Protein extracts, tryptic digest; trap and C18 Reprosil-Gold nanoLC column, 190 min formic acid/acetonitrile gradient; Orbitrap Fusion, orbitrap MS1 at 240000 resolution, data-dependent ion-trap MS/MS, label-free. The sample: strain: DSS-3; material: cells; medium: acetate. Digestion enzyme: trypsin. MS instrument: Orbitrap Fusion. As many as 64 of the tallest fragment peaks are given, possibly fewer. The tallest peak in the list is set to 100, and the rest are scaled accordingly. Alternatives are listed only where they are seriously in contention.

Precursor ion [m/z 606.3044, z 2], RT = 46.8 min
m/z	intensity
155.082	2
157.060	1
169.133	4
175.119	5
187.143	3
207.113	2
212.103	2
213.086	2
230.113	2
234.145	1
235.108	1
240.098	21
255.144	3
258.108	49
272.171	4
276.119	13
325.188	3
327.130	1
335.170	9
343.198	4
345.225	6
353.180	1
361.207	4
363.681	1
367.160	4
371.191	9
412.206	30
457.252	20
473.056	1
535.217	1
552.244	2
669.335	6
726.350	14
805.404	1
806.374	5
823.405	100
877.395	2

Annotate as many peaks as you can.
  175.119 y1 +R
  272.171 y2 +P
  457.252 y4 +GQ
  669.335 y6 +PD
  335.170 y6++
  726.350 y7 +G
  363.681 y7++
  823.405 y8 +P
  412.206 y8++
  276.119 b3 +SST
  255.144 y2-NH3
  806.374 y8-NH3
  157.060 b2-H2O
  258.108 b3-H2O
  371.191 b4-H2O
  155.082 internal PG
  213.086 internal PD
  327.130 internal GPDG
  367.160 internal PGPD
  552.244 internal PGPDGQ

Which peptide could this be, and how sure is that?
1. SSTIPGPDGQPR [99%]

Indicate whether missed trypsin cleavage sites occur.
The peptide contains none.